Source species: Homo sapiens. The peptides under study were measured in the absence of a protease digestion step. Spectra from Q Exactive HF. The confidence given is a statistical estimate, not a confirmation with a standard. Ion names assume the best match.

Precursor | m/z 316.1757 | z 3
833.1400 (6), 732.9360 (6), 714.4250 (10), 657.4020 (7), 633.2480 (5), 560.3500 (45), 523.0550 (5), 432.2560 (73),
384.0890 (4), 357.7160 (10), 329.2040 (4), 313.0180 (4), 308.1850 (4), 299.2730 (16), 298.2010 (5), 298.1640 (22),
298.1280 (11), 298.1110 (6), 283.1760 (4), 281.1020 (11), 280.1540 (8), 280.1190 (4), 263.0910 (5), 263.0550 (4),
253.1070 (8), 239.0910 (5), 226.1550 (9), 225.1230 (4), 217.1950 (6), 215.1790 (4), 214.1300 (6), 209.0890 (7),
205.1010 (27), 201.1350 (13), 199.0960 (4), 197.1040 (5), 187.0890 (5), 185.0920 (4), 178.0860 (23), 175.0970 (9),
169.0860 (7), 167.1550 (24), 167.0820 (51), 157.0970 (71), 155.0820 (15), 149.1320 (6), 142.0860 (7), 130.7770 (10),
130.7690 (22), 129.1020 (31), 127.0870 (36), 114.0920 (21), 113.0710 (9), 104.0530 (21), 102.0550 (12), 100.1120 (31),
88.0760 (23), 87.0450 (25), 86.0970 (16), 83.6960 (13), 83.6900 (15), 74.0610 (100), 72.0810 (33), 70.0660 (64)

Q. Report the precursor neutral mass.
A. First m/z − 1.00728, then × 3: 945.505 Da.

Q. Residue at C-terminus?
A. Valine, symbol V.

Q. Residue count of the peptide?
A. Its length is 9 residues.

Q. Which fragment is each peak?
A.
432.26  y4
560.35  y5 +K
657.40  y6 +P
329.20  y6^2+
714.43  y7 +G
357.72  y7^2+
74.06  a1
205.10  a2
283.18  int GPK
70.07  imm. P
72.08  imm. V
104.05  imm. M

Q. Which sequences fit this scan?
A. TMGPKGRTV
Confidence: very high
Other contenders: nothing close

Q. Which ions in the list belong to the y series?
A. y4, y5, y6 and y7.